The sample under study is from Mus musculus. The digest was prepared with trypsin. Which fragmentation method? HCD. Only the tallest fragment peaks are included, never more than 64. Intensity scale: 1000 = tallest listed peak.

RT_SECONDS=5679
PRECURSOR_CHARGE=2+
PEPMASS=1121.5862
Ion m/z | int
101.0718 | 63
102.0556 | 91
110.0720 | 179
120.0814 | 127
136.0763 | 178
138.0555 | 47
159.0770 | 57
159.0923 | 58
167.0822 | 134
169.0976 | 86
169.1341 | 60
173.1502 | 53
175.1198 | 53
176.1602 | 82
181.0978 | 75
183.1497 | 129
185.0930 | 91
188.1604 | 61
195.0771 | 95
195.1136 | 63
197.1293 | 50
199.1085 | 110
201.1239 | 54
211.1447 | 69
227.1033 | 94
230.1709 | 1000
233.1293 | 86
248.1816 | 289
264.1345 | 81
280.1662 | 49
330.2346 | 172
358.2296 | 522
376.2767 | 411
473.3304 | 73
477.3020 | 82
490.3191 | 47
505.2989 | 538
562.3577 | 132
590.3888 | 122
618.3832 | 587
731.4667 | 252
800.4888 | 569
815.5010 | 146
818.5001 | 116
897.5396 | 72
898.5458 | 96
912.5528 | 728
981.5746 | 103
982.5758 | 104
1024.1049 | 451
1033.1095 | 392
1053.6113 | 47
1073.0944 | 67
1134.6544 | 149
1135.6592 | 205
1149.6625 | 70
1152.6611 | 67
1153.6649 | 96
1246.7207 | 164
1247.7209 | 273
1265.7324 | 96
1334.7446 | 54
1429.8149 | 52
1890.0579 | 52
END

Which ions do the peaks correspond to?
230.1709 (cleaved tag) | 912.5528 (y6) | 618.3832 (b3) | 800.4888 (b5-H3PO4) | 505.2989 (b2) | 358.2296 (b1) | 376.2767 (y1) | 731.4667 (b4) | 330.2346 (a1) | 1246.7207 (y10-H3PO4) | 815.5010 (y5) | 562.3577 (y2) | 120.0814 (Imm-F) | 590.3888 (a3) | 982.5758 (y7-H3PO4 13C) | 981.5746 (y7-H3PO4) | 169.0976 (internal PA) | 477.3020 (a2) | 897.5396 (b6-H3PO4) | 1149.6625 (y9-H3PO4) | 195.1136 (internal PP) | 101.0718 (Imm-Q) | 169.1341 (internal PV-CO) | 159.0923 (Imm-W) | 197.1293 (internal PV)

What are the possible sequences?
(tmt)-QFLIS(ph)PPAS(ph)PPVGWK(tmt), probability 0.99

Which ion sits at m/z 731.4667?
m/z 731.4667: b4, the first 4 residues (QFLI), charge 1+.